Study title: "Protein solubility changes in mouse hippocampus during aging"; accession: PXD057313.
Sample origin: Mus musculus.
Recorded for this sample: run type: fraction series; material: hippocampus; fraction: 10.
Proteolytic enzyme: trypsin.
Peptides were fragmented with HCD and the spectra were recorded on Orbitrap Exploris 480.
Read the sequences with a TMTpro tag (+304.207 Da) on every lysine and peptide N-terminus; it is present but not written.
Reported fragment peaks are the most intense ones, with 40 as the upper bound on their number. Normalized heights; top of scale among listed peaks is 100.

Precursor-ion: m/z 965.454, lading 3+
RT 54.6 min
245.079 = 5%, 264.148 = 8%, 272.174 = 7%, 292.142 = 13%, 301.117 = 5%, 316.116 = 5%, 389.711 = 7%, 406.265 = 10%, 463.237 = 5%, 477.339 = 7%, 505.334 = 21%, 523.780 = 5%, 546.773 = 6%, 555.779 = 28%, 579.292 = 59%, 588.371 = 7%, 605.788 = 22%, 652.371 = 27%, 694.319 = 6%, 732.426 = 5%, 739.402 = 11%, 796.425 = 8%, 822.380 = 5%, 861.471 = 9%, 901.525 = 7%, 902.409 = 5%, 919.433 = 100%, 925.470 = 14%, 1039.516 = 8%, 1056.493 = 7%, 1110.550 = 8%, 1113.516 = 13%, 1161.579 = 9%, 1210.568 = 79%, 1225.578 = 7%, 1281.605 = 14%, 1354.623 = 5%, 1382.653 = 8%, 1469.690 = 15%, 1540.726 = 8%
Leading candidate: TVM[+15.9949]SGENADEASTAPGHPQDGSYPR - 99%
Formula: C113[13C]7H185N33[15N]2O46S
Monoisotopic mass: 2893.3109 Da
Intensity explained: 89%
Bond coverage: 21 of 24
Protein: Potassium voltage-gated channel subfamily A member 1 (Kcna1, P16388)
Protein's organism: Mus musculus
Stretches of unproven order: G21-Y23, P24-R25
Annotated peaks: y2+ at 272.174, y5+ at 579.292, y6+ at 694.319, y7+ at 822.380, y8+ at 919.433, y9+ at 1056.493, y10+ at 1113.516, y11+ at 1210.568, y11++ at 605.788, y12+ at 1281.605, y13+ at 1382.653, y14+ at 1469.690, y15+ at 1540.726, b1+ at 406.265, b2+ at 505.334, b3+ at 652.371, b4+ at 739.402, b5+ at 796.425, b6+ at 925.470, b7+ at 1039.516, b8+ at 1110.550, b9+ at 1225.578, b10+ at 1354.623, y8-NH3+ at 902.409, b3-CH4SO+ at 588.371, b5-CH4SO+ at 732.426, b6-CH4SO+ at 861.471, b9-CH4SO+ at 1161.579, a2+ at 477.339, int(DE) at 245.079, int(PGH) at 292.142, int(GEN) at 301.117, int(ADE) at 316.116